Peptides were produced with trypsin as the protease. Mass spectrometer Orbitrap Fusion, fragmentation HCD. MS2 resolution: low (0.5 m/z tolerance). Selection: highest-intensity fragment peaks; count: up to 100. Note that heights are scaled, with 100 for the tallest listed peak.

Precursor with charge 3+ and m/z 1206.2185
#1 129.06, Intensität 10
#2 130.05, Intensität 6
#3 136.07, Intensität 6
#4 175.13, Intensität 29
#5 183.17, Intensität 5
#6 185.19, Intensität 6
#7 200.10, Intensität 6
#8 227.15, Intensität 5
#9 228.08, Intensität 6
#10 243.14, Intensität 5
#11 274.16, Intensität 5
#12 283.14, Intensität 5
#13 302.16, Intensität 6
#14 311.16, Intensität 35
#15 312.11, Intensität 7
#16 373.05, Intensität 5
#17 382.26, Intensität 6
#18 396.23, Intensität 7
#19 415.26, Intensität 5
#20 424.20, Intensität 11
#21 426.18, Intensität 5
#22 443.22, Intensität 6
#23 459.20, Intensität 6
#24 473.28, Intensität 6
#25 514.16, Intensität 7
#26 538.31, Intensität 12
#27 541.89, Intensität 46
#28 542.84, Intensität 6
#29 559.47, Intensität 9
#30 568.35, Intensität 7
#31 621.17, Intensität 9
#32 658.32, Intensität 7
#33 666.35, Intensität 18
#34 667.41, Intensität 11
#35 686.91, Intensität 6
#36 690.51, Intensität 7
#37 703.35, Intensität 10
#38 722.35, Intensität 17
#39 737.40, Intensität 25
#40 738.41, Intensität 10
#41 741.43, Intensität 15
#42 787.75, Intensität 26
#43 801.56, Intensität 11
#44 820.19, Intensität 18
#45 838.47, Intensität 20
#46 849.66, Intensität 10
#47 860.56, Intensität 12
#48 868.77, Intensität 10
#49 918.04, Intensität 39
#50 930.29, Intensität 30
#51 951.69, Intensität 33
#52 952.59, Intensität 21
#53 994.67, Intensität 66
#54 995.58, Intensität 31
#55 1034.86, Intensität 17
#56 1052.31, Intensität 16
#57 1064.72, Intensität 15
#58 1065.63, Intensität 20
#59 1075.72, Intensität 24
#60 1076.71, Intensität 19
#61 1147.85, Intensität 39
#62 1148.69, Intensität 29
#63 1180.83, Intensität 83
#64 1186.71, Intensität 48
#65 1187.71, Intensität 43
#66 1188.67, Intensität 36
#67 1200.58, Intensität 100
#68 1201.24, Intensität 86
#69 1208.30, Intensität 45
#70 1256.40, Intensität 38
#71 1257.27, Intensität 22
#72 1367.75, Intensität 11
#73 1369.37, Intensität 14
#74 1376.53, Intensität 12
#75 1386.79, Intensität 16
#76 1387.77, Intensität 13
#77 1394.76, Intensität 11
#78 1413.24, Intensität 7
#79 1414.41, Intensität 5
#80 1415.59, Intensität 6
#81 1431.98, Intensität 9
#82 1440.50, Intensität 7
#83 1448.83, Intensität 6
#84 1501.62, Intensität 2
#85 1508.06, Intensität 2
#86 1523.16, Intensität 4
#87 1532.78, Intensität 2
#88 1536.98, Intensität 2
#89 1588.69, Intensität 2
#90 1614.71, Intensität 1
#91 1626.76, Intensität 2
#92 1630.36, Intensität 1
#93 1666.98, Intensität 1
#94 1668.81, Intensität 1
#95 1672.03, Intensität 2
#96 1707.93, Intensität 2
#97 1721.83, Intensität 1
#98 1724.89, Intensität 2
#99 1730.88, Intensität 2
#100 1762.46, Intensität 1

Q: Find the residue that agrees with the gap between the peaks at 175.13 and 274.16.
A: The gap is 99.03, which matches valine (V), residue mass 99.07.

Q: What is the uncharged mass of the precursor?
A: A neutral mass of 3615.634 Da follows from (m/z − 1.00728) × 3.

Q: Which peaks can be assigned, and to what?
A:
- 175.13: y1
- 274.16: y2
- 568.35: y4
- 722.35: y6
- 541.89: y9²⁺
- 801.56: y13²⁺
- 994.67: y16²⁺
- 1052.31: y17²⁺
- 1180.83: y19²⁺
- 787.75: y19³⁺
- 868.77: y21³⁺
- 1376.53: y22²⁺
- 918.04: y22³⁺
- 183.17: b2
- 311.16: b3
- 424.20: b4
- 538.31: b5
- 666.35: b6
- 737.40: b7
- 860.56: y7-H2O
- 283.14: a3
- 396.23: a4
- 838.47: a8
- 930.29: y15²⁺ or b16²⁺
- 1065.63: y9-NH3 or y26³⁺
- 1200.58: precursor-H2O³⁺
- 136.07: Y immonium
- 738.41: b7 13C

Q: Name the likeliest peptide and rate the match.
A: (pyro)-QAQLNQAEFEDQEDETRVQYEGFRPGMYVR
Est. probability: 99%

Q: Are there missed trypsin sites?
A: Yes; the enzyme missed 1, after R17.

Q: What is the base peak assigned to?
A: The m/z 1200.58 peak is precursor-H2O³⁺, meaning the whole peptide after loss of water.